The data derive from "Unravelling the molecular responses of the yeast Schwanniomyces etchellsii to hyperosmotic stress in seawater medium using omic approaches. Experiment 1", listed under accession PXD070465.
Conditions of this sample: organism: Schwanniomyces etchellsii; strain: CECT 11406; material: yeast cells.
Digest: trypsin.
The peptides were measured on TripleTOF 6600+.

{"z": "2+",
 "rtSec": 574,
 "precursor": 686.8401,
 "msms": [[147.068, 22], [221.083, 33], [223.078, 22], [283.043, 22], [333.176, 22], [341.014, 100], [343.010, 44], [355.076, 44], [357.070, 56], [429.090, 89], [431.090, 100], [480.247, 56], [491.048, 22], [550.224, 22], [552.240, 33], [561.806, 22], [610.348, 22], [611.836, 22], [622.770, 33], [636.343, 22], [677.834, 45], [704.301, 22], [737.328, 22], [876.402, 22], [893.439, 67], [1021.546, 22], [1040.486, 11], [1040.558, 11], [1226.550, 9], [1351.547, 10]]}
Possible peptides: {"SYTKQEGVFGKE": "strong"}
Modified residues: none
Elemental formula: C61H93N15O21
Monoisotopic mass: 1371.6670 Da
Intensity explained: 25%
Cleavages seen: 5 of 11
Measured neutral mass: 1371.666 Da
Residues the ladder does not order: S1-T3, Q5-E6, G7-V8, G10-E12
Assigned peaks: 333.176 y3 | 480.247 b4 | 636.343 y6 | 677.834 precursor-H2O++ | 876.402 b8-NH3 | 893.439 b8 | 1021.546 y9 | 1040.486 b9